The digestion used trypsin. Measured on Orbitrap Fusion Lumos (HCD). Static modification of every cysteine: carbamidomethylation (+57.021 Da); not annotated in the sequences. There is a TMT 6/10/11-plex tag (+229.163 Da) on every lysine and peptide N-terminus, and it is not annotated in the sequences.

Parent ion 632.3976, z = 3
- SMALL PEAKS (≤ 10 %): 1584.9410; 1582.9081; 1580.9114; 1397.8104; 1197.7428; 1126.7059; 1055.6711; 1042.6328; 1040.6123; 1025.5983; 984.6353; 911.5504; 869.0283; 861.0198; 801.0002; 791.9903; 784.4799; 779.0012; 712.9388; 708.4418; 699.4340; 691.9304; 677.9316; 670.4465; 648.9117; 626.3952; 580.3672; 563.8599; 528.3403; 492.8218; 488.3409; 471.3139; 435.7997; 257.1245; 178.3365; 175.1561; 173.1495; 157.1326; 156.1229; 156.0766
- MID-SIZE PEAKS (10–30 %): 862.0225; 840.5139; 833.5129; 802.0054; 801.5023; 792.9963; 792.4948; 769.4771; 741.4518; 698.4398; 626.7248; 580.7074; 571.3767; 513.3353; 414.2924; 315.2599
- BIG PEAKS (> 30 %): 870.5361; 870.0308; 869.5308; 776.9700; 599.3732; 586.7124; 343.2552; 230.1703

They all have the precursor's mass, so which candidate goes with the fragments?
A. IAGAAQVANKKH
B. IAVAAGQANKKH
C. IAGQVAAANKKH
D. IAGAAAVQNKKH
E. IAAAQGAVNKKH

Option C, IAGQVAAANKKH.

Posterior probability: 0.99
Fragment annotation: y1+ 156.0766; whole tag 230.1703; internal-AGQ 257.1245; a1+ 315.2599; b1+ 343.2552; b2+ 414.2924; y3++ 435.7997; b3+ 471.3139; y4++ 492.8218; y2+ 513.3353; y5++ 528.3403; y6++ 563.8599; a4+ 571.3767; b4+ 599.3732; p-H2O+++ 626.3952; p-NH3+++ 626.7248; y8++ 648.9117; a5+ 670.4465; b10++ 691.9304; b5+ 698.4398; y9++ 712.9388; y10++ 741.4518; b6+ 769.4771; y11++ 776.9700; b7+ 840.5139; b8+ 911.5504; y4+ 984.6353; b9+ 1025.5983; y5+ 1055.6711; y6+ 1126.7059; y7+ 1197.7428